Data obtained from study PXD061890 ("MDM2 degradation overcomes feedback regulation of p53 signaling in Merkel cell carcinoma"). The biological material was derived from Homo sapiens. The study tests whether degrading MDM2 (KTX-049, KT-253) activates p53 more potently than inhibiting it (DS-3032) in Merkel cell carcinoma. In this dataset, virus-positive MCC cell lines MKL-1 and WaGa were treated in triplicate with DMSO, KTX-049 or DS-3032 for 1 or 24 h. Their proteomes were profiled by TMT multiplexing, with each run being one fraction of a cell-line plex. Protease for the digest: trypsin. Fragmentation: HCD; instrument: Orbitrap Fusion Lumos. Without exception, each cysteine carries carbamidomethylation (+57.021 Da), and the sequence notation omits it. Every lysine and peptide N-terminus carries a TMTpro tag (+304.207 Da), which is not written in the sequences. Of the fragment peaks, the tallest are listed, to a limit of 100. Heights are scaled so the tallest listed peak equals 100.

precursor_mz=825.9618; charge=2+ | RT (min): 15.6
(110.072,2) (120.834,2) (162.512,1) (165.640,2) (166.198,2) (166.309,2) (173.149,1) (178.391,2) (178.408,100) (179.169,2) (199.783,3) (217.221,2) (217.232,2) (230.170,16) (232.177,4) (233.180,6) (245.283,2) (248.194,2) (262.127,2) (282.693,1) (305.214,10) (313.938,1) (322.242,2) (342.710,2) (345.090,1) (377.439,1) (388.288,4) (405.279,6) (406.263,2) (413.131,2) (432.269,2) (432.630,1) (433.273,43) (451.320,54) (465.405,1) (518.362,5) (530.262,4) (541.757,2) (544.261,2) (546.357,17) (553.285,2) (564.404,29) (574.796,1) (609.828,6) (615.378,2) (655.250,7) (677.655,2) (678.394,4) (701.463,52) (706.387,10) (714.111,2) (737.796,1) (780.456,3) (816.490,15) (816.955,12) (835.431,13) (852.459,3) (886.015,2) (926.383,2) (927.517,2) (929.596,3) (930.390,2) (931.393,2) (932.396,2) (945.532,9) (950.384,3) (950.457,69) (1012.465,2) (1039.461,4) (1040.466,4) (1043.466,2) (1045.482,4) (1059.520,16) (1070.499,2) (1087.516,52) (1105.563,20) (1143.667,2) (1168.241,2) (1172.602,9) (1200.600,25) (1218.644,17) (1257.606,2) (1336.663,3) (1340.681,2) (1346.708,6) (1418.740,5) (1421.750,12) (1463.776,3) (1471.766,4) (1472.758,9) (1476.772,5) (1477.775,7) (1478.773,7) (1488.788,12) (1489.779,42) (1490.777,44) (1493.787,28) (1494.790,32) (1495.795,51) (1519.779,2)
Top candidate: QICEDHIK, 99%
Modifications: only the fixed ones | Formula: C59[13C]14H121N15[15N]4O21S | Mass error: +2.1 ppm | Intensity explained: 50% | Backbone bonds with an ion: 7 of 7 | From protein: Cullin-4B (CUL4B, Q13620) | Residues: 262-269 | Species: Homo sapiens | Order not fixed by the main ion series: none
Fragment matches: 110.072: imm(H), 305.214: tag ion, 405.279: a1+, 433.273: b1+, 451.320: y1+, 518.362: a2+, 544.261: b6++, 546.357: b2+, 553.285: y6++, 564.404: y2+, 609.828: y7++, 678.394: a3+, 701.463: y3+, 706.387: b3+, 816.490: y4+, 816.955: precursor-H2O++, 835.431: b4+, 927.517: y5-H2O+, 945.532: y5+, 950.457: b5+, 1059.520: a6+, 1070.499: b6-NH3+, 1087.516: b6+, 1105.563: y6+, 1172.602: a7+, 1200.600: b7+, 1218.644: y7+